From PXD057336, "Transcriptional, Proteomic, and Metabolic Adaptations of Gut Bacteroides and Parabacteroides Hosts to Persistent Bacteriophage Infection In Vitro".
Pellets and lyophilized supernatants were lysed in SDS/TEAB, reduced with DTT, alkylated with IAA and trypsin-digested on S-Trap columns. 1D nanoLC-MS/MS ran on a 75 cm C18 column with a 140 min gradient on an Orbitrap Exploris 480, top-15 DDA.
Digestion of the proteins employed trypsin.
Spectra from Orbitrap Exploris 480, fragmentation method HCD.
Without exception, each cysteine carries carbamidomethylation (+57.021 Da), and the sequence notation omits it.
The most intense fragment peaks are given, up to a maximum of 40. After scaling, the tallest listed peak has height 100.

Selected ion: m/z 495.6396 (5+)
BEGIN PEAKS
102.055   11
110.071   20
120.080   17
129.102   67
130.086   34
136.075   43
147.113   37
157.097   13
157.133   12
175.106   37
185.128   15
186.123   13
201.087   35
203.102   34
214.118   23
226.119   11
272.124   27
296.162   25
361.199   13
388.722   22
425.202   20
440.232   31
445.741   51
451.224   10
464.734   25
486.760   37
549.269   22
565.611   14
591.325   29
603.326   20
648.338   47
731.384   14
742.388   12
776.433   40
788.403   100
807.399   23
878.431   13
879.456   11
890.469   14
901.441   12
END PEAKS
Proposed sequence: YPATM(ox)VTTADHDDRVVPAHSFK (prob. 0.60)
Measured neutral mass: 2473.162 Da
Peak identities: 110.07 [immonium H] | 120.08 [immonium F] | 129.10 [y1-H2O] | 130.09 [y1-NH3] | 136.08 [immonium Y] | 147.11 [y1] | 565.61 [y15+++]